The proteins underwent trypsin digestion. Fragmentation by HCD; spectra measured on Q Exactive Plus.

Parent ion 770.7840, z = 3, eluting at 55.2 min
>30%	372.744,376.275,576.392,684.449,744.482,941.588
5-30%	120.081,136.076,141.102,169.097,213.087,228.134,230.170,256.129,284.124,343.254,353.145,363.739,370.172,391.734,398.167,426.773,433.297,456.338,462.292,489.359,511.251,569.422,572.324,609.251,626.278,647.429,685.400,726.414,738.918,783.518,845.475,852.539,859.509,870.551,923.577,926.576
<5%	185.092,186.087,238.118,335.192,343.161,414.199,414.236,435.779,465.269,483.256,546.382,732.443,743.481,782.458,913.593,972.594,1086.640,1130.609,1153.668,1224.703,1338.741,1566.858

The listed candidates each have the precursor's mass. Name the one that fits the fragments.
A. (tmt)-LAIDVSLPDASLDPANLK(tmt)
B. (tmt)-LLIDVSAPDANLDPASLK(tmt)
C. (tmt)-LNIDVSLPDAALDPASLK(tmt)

B, which is (tmt)-LLIDVSAPDANLDPASLK(tmt). Matches among the b and y ions: 7 for A, 20 for B and 12 for C.

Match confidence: 0.99
Fragment ions:
* 744.482 = y5
* 941.588 = b7
* 376.275 = y1
* 576.392 = y3
* 684.449 = b4
* 372.744 = y5²⁺
* 859.509 = y6
* 213.087 = int(PD)
* 284.124 = int(APD)
* 398.167 = int(PDAN)
* 923.577 = b7-H2O
* 870.551 = b6
* 783.518 = b5
* 626.278 = int(PDANLD)
* 489.359 = y2
* 169.097 = int(AP)
* 647.429 = y4
* 569.422 = b3
* 852.539 = b6-H2O
* 456.338 = b2
* 230.170 = whole tag
* 141.102 = int(AP-CO)
* 511.251 = int(PDANL)
* 256.129 = int(SAP)
* 343.254 = b1
* 228.134 = int(NL)
* 363.739 = y5-H2O²⁺
* 238.118 = int(SAP-H2O)
* 972.594 = y7
* 1153.668 = b9
* 185.092 = int(PD-CO)
* 1566.858 = b13
* 1338.741 = b11
* 1086.640 = y8
* 414.199 = int(DANL)
* 343.161 = int(NLD)
* 1224.703 = b10
* 913.593 = a7
* 186.087 = int(AN)